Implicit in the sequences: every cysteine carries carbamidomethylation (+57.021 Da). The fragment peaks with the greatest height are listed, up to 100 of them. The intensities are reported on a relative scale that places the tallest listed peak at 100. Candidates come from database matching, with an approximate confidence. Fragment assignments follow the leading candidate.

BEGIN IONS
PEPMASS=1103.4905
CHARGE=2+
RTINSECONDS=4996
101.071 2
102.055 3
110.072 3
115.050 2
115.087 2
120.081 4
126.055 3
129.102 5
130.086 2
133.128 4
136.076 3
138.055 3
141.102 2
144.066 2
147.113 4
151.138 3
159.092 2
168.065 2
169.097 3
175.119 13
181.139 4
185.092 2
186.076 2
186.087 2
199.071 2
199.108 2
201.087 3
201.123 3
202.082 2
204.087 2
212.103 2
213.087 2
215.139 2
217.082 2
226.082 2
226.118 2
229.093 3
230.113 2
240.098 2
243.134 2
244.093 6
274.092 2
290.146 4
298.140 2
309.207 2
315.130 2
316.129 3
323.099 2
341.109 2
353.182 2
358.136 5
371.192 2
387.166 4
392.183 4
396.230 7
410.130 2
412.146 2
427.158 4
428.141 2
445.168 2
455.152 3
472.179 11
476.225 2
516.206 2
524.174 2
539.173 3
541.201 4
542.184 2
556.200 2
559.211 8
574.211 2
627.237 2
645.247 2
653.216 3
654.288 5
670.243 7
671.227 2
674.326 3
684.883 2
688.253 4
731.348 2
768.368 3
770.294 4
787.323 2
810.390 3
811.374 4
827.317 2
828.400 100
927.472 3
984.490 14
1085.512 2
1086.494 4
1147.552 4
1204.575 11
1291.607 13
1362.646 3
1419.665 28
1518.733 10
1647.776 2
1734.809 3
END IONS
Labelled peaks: 102.055 -> imm(E); 115.050 -> b_1; 136.076 -> imm(Y); 159.092 -> imm(W); 175.119 -> y_1; 199.071 -> int(SE-H2O); 199.108 -> int(PT); 202.082 -> int(NS); 217.082 -> int(SE); 226.082 -> b_2-H2O; 229.093 -> int(NN); 244.093 -> b_2; 290.146 -> y_2; 341.109 -> b_3-NH3; 353.182 -> int(PGPT); 358.136 -> b_3; 445.168 -> int(ENNS); 455.152 -> b_4-NH3; 472.179 -> b_4; 476.225 -> y_3; 541.201 -> b_5-H2O; 542.184 -> b_5-NH3; 559.211 -> b_5; 654.288 -> int(PGPTWD); 670.243 -> b_6-H2O; 671.227 -> b_6-NH3; 674.326 -> y_5; 688.253 -> b_6; 731.348 -> y_6; 770.294 -> b_7-NH3; 787.323 -> b_7; 810.390 -> y_7-H2O; 811.374 -> y_7-NH3; 827.317 -> b_8-NH3; 828.400 -> y_7; 927.472 -> y_8; 984.490 -> y_9; 1147.552 -> y_10; 1204.575 -> y_11; 1291.607 -> y_12; 1362.646 -> y_13; 1419.665 -> y_14; 1518.733 -> y_15; 1647.776 -> y_16; 1734.809 -> y_17
Plausible peptides: {"[+43.0058]-AENNSEVGASGYGVPGPTWDR": "confident, 99%"}
PTMs: carbamylation on the N-terminus; Calculated monoisotopic mass: 2204.9723 Da; Intensity explained: 69%; Bonds covered: 19 of 20; From protein: ATP-dependent RNA helicase A (DHX9, Q08211); Protein positions: 121-141; Species: Homo sapiens; Order not shown by the fragments: P17-T18

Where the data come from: The analysed material came from Homo sapiens. Sample conditions: material: T lymphocyte nuclei; extract: TiO2 phosphopeptide enrichment; silac mix: resting vs IL-2 stimulated 5 min. The protease used was trypsin. The experiment used HCD for fragmentation.